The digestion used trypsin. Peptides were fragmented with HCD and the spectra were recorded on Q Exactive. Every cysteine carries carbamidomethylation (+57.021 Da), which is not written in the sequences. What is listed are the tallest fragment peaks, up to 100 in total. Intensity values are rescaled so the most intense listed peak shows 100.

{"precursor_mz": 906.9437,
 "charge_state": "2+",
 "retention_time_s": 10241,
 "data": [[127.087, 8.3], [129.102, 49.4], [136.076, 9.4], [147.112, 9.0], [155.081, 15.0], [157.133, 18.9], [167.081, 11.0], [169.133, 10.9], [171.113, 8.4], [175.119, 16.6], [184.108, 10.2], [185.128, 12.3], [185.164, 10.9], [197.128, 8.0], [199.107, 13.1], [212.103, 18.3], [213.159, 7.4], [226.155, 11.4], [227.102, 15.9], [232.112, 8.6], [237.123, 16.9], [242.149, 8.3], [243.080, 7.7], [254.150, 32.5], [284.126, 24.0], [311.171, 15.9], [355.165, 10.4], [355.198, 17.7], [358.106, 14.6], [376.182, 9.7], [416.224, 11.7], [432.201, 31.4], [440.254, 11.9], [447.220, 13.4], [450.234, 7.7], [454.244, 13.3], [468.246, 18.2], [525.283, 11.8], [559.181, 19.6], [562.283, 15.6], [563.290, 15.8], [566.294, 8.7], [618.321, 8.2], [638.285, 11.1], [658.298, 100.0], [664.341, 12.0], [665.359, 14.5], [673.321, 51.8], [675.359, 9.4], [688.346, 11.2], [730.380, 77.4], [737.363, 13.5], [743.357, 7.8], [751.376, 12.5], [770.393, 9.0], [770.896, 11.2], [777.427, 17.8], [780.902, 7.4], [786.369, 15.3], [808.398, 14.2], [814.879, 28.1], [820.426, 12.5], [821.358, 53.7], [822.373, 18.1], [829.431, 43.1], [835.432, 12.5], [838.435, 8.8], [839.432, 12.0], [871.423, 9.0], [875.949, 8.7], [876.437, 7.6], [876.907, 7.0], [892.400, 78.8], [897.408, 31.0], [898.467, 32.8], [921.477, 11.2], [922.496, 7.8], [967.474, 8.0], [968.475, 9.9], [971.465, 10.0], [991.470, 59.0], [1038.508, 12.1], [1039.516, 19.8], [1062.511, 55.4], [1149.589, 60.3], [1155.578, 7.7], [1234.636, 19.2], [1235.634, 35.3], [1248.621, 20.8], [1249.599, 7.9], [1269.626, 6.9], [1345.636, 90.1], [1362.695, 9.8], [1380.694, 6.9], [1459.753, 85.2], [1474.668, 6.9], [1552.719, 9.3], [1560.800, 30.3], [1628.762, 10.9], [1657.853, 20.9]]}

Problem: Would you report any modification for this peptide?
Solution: None to report.

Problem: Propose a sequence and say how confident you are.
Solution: AIGPEPWAVAYPEPCR (99%)

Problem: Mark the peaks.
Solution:
| m/z | ion |
|---|---|
| 136.076 | Y immonium |
| 157.133 | a2 |
| 175.119 | y1 |
| 185.128 | b2 |
| 242.149 | b3 |
| 284.126 | internal GPE |
| 432.201 | y3 |
| 450.234 | b5-H2O |
| 454.244 | internal PWAV |
| 468.246 | b5 |
| 525.283 | internal PWAVA |
| 658.298 | y5 |
| 673.321 | y11²⁺ |
| 688.346 | internal PWAVAY |
| 751.376 | b7 |
| 786.369 | y13²⁺ |
| 814.879 | y14²⁺ |
| 821.358 | y6 |
| 871.423 | y15²⁺ |
| 892.400 | y7 |
| 921.477 | b9 |
| 991.470 | y8 |
| 1062.511 | y9 |
| 1155.578 | b11 |
| 1234.636 | b12-H2O |
| 1345.636 | y11 |
| 1474.668 | y12 |
| 1628.762 | y14 |